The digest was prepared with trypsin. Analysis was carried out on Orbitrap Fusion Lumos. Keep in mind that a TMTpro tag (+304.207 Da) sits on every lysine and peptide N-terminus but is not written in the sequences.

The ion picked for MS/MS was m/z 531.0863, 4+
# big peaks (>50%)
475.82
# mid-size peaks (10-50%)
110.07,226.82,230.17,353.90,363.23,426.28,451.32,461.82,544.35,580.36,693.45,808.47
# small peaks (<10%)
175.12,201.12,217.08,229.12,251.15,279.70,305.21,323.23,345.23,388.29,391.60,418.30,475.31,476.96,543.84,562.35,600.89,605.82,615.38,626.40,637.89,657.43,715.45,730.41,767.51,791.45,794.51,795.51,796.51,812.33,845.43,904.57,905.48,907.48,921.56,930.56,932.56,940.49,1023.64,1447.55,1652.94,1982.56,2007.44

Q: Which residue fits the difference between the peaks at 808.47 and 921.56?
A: The residue mass of leucine or isoleucine (L/I) is 113.08, which matches the gap of 113.09.

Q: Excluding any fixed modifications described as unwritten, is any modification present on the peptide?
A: Yes, it is modified: deamidation on N7.

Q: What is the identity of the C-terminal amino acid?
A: That is lysine (K).

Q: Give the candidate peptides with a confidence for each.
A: NKVHIIN(+0.98)LEK, probability 0.99

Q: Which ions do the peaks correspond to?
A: 475.82 is b3^2+, 544.35 is b4^2+, 363.23 is b4^3+, 110.07 is H immonium, 426.28 is b2^2+, 808.47 is y4, 451.32 is y1, 580.36 is y2, 693.45 is y3, 921.56 is y5, 476.96 is b7^3+, 600.89 is b5^2+, 305.21 is whole tag, 657.43 is b6^2+, 201.12 is int IN(+0.98)-CO, 562.35 is y2-H2O, 251.15 is int HI, 229.12 is int IN(+0.98), 791.45 is y4-NH3

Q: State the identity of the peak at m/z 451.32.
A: The annotation at m/z 451.32 is y1, which stands for the last residue (K), charge 1+.

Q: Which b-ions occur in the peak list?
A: b2, b3, b4, b5, b6 and b7.

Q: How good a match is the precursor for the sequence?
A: With a calculated m/z of 531.0858, the error comes to +1.0 ppm.